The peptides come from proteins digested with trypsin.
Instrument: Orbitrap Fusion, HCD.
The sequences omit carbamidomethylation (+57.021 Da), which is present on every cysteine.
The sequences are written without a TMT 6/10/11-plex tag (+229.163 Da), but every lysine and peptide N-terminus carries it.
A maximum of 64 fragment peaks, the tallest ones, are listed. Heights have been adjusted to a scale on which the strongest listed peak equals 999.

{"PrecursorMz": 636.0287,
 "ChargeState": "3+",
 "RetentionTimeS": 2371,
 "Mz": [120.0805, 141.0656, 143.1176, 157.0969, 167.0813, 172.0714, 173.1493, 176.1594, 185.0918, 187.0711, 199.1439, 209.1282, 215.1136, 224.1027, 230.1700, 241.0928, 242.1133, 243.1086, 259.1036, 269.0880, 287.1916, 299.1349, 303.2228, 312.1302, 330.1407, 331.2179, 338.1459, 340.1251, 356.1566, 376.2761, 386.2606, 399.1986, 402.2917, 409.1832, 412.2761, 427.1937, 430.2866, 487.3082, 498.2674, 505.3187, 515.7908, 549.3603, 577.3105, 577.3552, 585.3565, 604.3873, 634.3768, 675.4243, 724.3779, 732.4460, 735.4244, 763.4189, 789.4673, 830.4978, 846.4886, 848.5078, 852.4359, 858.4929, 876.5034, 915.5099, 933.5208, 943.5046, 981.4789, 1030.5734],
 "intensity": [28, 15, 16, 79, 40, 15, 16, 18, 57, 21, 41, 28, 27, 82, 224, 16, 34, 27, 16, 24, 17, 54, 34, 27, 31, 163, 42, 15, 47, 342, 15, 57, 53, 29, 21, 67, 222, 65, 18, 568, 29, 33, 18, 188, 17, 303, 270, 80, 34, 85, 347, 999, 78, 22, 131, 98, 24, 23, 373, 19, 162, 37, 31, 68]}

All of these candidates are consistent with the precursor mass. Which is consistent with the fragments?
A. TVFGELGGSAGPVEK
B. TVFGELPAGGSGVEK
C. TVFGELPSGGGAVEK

C, namely TVFGELPSGGGAVEK.

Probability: 99%
Assigned peaks: 763.4189 (b5); 505.3187 (y2); 876.5034 (b6); 735.4244 (a5); 376.2761 (y1); 604.3873 (y3); 634.3768 (b4); 230.1700 (tag ion); 430.2866 (b2); 577.3552 (b3); 331.2179 (b1); 933.5208 (y8); 846.4886 (y7); 848.5078 (a6); 732.4460 (y5); 224.1027 (internal-PSG-H2O); 675.4243 (y4); 157.0969 (internal-PS-CO); 789.4673 (y6); 1030.5734 (y9); 427.1937 (internal-PSGGGA); 487.3082 (y2-H2O); 185.0918 (internal-PS); 299.1349 (internal-PSGG); 402.2917 (a2); 356.1566 (internal-PSGGG); 167.0813 (internal-PS-H2O); 242.1133 (internal-PSG); 303.2228 (a1); 549.3603 (a3); 515.7908 (y9^2); 120.0805 (immonium F); 243.1086 (internal-GGGA); 858.4929 (b6-H2O); 187.0711 (internal-GE); 412.2761 (b2-H2O); 915.5099 (y8-H2O); 259.1036 (internal-SGGG); 172.0714 (internal-GGG)